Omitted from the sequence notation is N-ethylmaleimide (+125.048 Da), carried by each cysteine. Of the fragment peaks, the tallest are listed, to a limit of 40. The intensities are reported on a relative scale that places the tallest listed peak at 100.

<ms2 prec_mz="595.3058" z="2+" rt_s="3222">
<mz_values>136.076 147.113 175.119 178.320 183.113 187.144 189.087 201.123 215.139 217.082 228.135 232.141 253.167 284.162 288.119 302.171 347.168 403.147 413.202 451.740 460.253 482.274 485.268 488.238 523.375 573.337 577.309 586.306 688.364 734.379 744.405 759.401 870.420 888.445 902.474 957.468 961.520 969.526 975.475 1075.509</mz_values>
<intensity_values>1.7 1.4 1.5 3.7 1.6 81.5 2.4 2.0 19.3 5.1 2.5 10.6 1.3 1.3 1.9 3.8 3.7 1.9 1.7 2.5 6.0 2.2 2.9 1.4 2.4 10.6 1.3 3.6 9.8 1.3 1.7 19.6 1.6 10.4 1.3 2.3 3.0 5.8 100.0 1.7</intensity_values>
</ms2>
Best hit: TISEADLLDGR
Confidence: 0.99
PTMs: none
Calculated monoisotopic mass: 1188.5986 Da
Intensity explained: 89%
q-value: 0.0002
Order not fixed by the main ion series: T1-I2
Peak labels: 975.48 is y9+, 187.14 is a2+, 759.40 is y7+, 215.14 is b2+, 232.14 is y2+, 573.34 is y5+, 888.45 is y8+, 688.36 is y6+, 460.25 is y4+, 217.08 is internal SE, 302.17 is b3+, 347.17 is y3+, 586.31 is prec-H2O++, 189.09 is internal SE-CO, 957.47 is y9-H2O+, 201.12 is internal IS, 403.15 is internal SEAD, 288.12 is internal SEA, 413.20 is b4-H2O+, 183.11 is internal IS-H2O, 175.12 is y1+, 488.24 is y9++, 284.16 is b3-H2O+

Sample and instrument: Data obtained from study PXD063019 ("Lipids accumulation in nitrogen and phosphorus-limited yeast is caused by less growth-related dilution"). Species listed for the study: Yarrowia lipolytica and Rhodotorula toruloides. Conditions of this sample: strain: IFO0880; material: cells; method: label-free data-dependent acquisition, Orbitrap Fusion Lumos. The peptides come from proteins digested with trypsin. Peptide fragmentation: HCD.